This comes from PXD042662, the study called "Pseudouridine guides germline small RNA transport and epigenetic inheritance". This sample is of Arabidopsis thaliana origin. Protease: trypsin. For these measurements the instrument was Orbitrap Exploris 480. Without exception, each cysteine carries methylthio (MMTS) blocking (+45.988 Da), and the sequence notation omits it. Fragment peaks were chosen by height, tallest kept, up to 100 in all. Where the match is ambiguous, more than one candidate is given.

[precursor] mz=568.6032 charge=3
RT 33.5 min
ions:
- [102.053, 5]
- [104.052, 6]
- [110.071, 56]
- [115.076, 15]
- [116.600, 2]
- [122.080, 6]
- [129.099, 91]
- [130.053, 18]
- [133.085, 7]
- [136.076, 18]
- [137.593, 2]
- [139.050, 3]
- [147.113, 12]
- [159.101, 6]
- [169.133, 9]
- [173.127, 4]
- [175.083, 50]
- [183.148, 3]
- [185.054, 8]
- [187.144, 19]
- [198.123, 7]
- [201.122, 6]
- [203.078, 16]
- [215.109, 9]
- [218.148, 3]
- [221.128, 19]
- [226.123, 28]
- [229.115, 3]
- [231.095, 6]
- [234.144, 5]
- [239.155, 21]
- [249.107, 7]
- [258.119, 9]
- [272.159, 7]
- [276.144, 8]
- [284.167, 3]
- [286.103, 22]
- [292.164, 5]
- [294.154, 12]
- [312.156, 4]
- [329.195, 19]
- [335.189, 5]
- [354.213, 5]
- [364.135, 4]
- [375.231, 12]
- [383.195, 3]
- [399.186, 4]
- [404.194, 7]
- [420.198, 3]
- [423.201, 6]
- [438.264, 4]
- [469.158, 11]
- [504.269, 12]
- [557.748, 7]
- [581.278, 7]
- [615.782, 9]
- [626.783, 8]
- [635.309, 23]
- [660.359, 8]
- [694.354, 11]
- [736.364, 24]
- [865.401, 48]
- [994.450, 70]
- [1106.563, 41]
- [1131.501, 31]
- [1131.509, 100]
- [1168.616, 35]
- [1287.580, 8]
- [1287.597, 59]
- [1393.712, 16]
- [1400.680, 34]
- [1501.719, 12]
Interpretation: DSTIGVHEETMESLR - confident, 99%
Modified residues: none; Calculated monoisotopic mass: 1702.7832 Da; Mass error: +2.7 ppm; Bonds covered: 11 of 14; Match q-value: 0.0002; Measured neutral mass: 1702.788 Da; Stretches of unproven order: D1-S2, S13-R15
Ion assignments: y9 (1131.509), y8 (994.450), y11 (1287.597), immonium H (110.071), y7 (865.401), y12 (1400.680), y6 (736.364), y5 (635.309), b3-H2O (286.103), y4 (504.269), y3 (375.231), y13 (1501.719), GVH internal (294.154), y10^2 (615.782), b2-H2O (185.054), y9-NH3^2 (557.748), TIG internal (272.159), ET internal (231.095), SL internal (201.122), immonium M (104.052), immonium E (102.053), b4-H2O (399.186), SL-CO internal (173.127), b8^2 (420.198)